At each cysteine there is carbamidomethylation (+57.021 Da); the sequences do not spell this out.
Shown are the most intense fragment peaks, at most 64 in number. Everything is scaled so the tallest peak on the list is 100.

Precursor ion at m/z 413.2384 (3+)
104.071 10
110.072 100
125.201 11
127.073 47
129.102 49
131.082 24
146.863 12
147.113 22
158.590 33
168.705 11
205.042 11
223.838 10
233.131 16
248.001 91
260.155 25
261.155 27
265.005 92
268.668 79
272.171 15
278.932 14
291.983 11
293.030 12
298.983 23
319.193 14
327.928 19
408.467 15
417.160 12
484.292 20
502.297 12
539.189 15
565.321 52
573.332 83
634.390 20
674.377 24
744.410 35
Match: HKANLTAQINK, 0.99
Modified residues: none
Calculated monoisotopic mass: 1236.6939 Da
Precursor mass error: -0.4 ppm
Explained intensity: 33%
Protein: Small ribosomal subunit protein bS20 (rpsT, P0A7U9)
Species: Escherichia coli
Residues the ladder does not order: H1-L5, Q8-I9
What each peak is: immonium H = 110.072 | y1-H2O = 129.102 | y2++ = 131.082 | y1 = 147.113 | y2 = 261.155 | b3-H2O = 319.193 | y4 = 502.297 | y5 = 573.332 | y6 = 674.377

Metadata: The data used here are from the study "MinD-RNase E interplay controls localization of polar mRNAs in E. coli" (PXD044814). The specimen is from Escherichia coli. Minicells purified and lysed; anti-GFP pull-down of MS2-GFP-bound mRNA-protein complexes; on-bead trypsin digestion, C18 stage tips; nano-UPLC (Easy-nLC1000) 240-min gradient on Q Exactive Plus, HCD; MaxQuant/Perseus analysis. Protein digestion was performed with trypsin. Instrument used: Q Exactive Plus. These are deconvoluted peaks, so an ion of higher charge, the precursor included, can appear at its 1+ m/z.